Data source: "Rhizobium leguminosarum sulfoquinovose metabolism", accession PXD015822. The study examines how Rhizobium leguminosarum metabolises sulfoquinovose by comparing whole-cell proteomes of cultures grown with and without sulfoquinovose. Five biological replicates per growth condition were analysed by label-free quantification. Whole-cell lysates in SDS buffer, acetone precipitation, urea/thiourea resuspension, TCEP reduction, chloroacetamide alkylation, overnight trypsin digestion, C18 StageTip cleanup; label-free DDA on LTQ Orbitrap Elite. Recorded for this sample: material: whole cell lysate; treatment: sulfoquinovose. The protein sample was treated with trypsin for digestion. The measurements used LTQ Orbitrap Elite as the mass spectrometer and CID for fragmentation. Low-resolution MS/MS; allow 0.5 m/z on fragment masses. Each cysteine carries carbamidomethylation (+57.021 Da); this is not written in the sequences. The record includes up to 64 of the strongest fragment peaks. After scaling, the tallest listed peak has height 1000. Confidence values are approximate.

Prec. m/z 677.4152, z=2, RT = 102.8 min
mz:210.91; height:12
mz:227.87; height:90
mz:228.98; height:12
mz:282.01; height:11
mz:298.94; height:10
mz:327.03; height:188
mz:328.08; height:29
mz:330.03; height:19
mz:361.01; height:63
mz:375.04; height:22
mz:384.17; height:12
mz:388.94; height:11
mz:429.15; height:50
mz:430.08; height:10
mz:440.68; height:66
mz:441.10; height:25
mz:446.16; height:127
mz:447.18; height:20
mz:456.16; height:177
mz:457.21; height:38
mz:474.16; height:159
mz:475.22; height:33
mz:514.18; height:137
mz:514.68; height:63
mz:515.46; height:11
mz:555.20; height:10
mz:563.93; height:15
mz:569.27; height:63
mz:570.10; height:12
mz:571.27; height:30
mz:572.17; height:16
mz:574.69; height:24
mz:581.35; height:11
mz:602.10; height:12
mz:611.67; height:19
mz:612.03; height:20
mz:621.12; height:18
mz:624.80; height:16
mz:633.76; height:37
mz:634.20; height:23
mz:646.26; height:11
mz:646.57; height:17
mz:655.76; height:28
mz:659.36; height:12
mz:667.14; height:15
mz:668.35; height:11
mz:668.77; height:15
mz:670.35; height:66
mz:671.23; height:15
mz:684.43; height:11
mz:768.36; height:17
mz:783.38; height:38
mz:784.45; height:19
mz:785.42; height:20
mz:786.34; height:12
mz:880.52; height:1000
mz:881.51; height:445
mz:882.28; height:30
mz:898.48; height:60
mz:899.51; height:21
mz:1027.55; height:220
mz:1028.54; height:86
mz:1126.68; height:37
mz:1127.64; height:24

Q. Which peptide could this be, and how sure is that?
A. LNVFPITIPALR (confident)

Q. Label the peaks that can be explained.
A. 569.27: y5; 670.35: y6; 783.38: y7; 880.52: y8; 440.68: y8²⁺; 1027.55: y9; 514.18: y9²⁺; 1126.68: y10; 227.87: b2; 327.03: b3; 474.16: b4; 571.27: b5; 785.42: b7; 898.48: b8; 446.16: a4; 456.16: y4 or b4-H2O; 475.22: b4 M+1; 570.10: y5 M+1; 671.23: y6 M+1; 784.45: y7 M+1; 786.34: b7 M+1; 881.51: y8 M+1; 899.51: b8 M+1; 1028.54: y9 M+1; 1127.64: y10 M+1

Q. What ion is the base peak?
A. The ion observed at m/z 880.52 is y8. It represents the last 8 residues (PITIPALR), charge 1+.

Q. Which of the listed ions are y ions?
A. y5, y6, y7, y8, y9 and y10.

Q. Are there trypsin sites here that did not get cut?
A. Count: 0.